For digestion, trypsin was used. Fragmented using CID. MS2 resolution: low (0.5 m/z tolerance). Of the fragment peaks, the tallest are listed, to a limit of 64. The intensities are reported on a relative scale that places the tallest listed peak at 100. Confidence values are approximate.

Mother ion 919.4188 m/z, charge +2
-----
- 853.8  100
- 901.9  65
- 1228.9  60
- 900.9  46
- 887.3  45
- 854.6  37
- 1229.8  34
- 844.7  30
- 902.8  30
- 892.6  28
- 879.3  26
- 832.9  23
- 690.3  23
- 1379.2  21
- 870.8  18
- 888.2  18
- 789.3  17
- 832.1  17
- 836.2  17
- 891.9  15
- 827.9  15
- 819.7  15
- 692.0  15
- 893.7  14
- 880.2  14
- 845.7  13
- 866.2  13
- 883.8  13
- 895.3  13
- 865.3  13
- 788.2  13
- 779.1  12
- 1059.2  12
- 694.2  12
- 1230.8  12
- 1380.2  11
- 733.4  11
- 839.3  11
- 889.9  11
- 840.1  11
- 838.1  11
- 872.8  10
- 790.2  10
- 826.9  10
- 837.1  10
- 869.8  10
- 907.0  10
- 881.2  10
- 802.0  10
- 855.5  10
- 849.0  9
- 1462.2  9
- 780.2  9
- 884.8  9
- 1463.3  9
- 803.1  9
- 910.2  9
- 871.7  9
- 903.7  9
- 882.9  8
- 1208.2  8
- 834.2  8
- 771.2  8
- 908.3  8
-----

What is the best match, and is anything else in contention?
#1 DSAVQETAQESTSKDEL - confident

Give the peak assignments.
733.4	y13^2
853.8	b16^2

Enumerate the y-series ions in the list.
y13.